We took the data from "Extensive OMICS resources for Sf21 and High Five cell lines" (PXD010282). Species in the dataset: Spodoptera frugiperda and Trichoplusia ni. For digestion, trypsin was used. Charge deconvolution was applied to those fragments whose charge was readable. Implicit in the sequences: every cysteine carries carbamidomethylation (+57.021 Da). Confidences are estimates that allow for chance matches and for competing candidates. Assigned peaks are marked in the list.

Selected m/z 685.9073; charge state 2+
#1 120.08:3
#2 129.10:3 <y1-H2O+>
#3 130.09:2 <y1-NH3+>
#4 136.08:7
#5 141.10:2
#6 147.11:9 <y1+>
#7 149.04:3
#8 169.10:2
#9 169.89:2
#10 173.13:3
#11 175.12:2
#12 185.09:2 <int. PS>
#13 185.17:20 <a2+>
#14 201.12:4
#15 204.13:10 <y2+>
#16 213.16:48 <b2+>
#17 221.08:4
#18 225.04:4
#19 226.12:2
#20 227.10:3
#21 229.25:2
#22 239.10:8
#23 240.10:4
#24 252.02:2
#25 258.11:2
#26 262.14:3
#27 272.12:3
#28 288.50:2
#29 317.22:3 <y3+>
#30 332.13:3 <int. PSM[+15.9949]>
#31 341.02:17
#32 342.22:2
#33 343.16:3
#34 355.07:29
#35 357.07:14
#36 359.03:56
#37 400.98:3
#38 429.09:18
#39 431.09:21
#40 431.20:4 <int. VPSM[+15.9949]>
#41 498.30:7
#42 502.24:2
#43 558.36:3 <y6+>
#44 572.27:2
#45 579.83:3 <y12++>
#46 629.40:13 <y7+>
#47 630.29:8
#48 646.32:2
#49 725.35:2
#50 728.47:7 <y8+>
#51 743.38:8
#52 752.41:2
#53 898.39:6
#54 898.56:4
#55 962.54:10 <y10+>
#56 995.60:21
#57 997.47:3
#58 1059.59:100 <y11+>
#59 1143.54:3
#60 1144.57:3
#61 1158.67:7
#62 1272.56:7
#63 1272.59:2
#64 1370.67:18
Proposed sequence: VLVPSM[+15.9949]VAGAIIGK
Confidence: firm
Modifications: oxidation on M6 | Elemental formula: C62H111N15O17S | Intensity explained: 42%